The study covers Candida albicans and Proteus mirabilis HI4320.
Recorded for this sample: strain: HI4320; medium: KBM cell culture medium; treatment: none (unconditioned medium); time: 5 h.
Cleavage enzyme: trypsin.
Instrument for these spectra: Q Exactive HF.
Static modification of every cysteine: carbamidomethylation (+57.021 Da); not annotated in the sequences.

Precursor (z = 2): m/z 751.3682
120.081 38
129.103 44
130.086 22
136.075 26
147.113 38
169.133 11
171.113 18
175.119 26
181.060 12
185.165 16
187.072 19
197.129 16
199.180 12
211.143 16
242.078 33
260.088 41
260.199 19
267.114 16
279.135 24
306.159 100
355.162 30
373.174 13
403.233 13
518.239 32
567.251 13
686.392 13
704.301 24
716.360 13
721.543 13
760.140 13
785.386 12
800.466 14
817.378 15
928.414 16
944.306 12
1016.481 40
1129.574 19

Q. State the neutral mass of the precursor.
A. The expression (m/z − 1.00728) × 2 evaluates to 1500.722 Da.

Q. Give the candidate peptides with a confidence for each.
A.
1. DGSIIAQIGEPDMR [firm]

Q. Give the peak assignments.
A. 171.11: internal IG | 175.12: y1 | 187.07: internal GE | 242.08: b3-18 | 260.09: b3 | 306.16: y2 | 355.16: b4-18 | 373.17: b4 | 518.24: y4 | 704.30: y6 | 817.38: y7 | 928.41: y8-17 | 1016.48: y9 | 1129.57: y10

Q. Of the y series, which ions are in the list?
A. y1, y2, y4, y6, y7, y9 and y10.

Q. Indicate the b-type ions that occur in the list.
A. b3 and b4.

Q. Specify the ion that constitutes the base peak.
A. That's y2 at m/z 306.159, in other words the last 2 residues (MR), charge 1+.

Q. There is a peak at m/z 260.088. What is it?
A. The peak at m/z 260.088 belongs to b3, i.e. the first 3 residues (DGS), charge 1+.